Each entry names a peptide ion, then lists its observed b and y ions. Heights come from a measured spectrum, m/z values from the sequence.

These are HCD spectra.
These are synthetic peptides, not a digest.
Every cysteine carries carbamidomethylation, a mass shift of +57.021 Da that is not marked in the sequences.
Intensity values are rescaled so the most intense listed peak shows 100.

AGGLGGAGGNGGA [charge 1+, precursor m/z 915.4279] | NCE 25
204.098 (8) [y3]
413.214 (9) [b6]
432.184 (82) [y6]
484.251 (48) [b7]
503.221 (42) [y7]
541.273 (30) [b8]
560.242 (59) [y8]
598.294 (35) [b9]
617.264 (100) [y9]
712.337 (46) [b10]
730.348 (24) [y10]
769.359 (20) [b11]
787.369 (47) [y11]
844.391 (15) [y12]

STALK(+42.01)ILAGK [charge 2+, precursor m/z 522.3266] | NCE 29
147.113 (22) [y1]
189.087 (42) [b2]
204.134 (33) [y2]
260.124 (26) [b3]
272.160 (13) [b5++]
275.171 (40) [y3]
336.226 (5) [y6++]
373.208 (9) [b4]
388.255 (32) [y4]
392.768 (21) [y7++]
428.287 (40) [y8++]
478.811 (8) [y9++]
501.340 (51) [y5]
543.314 (10) [b5]
656.398 (7) [b6]
671.445 (93) [y6]
769.482 (2) [b7]
784.529 (70) [y7]
855.566 (100) [y8]

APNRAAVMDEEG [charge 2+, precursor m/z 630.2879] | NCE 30
169.097 (3) [b2]
205.082 (20) [y2]
291.161 (2) [b6++]
334.124 (7) [y3]
340.696 (7) [b7++]
406.216 (5) [b8++]
439.241 (9) [b4]
449.151 (6) [y4]
463.729 (52) [b9++]
489.221 (3) [y9++]
510.278 (10) [b5]
528.251 (26) [b10++]
580.192 (8) [y5]
581.315 (34) [b6]
592.772 (12) [b11++]
594.769 (7) [y11++]
680.384 (100) [b7]
811.424 (75) [b8]
926.451 (68) [b9]
1055.494 (72) [b10]
1091.479 (3) [y10]

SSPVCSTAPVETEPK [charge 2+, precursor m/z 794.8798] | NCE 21
244.166 (4) [y2]
272.124 (2) [b3]
371.193 (6) [b4]
474.256 (1) [y4]
531.223 (5) [b5]
603.298 (1) [y5]
609.787 (3) [y11++]
618.255 (2) [b6]
707.848 (100) [y13++]
719.303 (2) [b7]
751.364 (2) [y14++]
790.340 (6) [b8]
799.420 (15) [y7]
870.457 (9) [y8]
971.504 (5) [y9]
1058.536 (10) [y10]
1218.567 (13) [y11]
1317.635 (2) [y12]
1345.594 (1) [b13]

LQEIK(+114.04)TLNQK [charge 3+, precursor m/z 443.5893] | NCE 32
147.113 (20) [y1]
242.150 (59) [b2]
275.171 (18) [y2]
371.193 (42) [b3]
389.214 (55) [y3]
414.235 (6) [b6++]
423.246 (13) [y6++]
479.788 (7) [y7++]
484.277 (8) [b4]
502.298 (46) [y4]
603.346 (100) [y5]
827.462 (6) [b6]
845.484 (16) [y6]

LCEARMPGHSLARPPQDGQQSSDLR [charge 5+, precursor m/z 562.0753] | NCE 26
175.119 (12) [y1]
245.635 (6) [y4++]
274.122 (11) [b2]
288.203 (71) [y2]
353.180 (9) [y6++]
403.230 (39) [y3]
490.262 (69) [y4]
556.620 (8) [y15+++]
567.263 (7) [y10++]
570.258 (8) [b10++]
577.294 (81) [y5]
601.303 (16) [b16+++]
630.303 (7) [b5]
639.645 (11) [b17+++]
658.653 (55) [b18+++]
662.318 (7) [b12++]
664.315 (42) [y12++]
701.339 (100) [b19+++]
705.353 (17) [y6]
740.369 (10) [b13++]
744.025 (26) [b20+++]
778.389 (12) [y21+++]
877.943 (9) [y16++]
890.433 (7) [y8]
987.475 (6) [b18++]

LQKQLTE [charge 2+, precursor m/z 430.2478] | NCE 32
148.060 (83) [y1]
242.150 (66) [b2]
249.108 (69) [y2]
356.721 (6) [b6++]
362.192 (4) [y3]
370.245 (36) [b3]
373.706 (7) [y6++]
490.251 (14) [y4]
498.303 (43) [b4]
611.388 (13) [b5]
618.346 (100) [y5]
746.404 (28) [y6]

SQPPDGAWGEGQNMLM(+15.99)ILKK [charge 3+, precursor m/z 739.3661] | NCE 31
147.113 (14) [y1]
216.098 (51) [b2]
275.208 (19) [y2]
381.251 (2) [y6++]
388.292 (11) [y3]
446.772 (2) [y7++]
501.376 (7) [y4]
503.793 (6) [y8++]
648.411 (9) [y5]
689.365 (3) [y12++]
761.495 (15) [y6]
782.405 (7) [y13++]
846.434 (10) [y15++]
892.536 (8) [y7]
903.948 (7) [y16++]
952.474 (24) [y17++]
1001.000 (100) [y18++]
1006.579 (13) [y8]
1191.659 (7) [y10]
1377.723 (8) [y12]